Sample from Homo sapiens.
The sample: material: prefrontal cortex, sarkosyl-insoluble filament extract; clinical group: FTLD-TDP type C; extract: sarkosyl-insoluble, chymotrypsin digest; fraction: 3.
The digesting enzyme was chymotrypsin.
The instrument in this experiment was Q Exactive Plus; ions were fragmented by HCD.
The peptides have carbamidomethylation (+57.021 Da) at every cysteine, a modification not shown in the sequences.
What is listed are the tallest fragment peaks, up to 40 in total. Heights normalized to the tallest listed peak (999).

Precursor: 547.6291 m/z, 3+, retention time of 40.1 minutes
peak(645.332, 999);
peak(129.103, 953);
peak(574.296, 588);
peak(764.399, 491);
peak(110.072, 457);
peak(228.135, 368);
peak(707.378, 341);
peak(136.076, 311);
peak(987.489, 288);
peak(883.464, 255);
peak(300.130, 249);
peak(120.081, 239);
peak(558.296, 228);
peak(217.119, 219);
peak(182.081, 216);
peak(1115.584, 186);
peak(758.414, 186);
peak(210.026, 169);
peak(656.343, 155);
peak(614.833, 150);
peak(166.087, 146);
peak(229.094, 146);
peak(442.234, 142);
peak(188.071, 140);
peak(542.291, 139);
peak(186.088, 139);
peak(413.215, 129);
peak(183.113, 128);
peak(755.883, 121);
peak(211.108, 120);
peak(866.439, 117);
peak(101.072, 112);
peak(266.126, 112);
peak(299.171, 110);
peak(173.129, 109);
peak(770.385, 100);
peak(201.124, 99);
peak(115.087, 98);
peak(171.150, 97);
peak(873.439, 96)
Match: INNAIKNDLASRNPT
Probability: 0.99
Other possibilities: -
Modifications: none
Chemical formula: C68H117N23O24
Matched intensity: 60%
Bonds covered: 10 of 14
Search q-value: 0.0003
Peptide ends: one end was not made by the enzyme
Peak labels: int. NA 186.088, b2-NH3 211.108, y2 217.119, b2 228.135, int. NN 229.094, int. NAI 299.171, int. NNA 300.130, b4 413.215, b8 2+ 442.234, y10 2+ 558.296, y5 574.296, y11 2+ 614.833, y6 645.332, y13 2+ 707.378, y14-NH3 2+ 755.883, y7 758.414, y14 2+ 764.399, b8-NH3 866.439, y8 873.439, b8 883.464, y9 987.489, y10 1115.584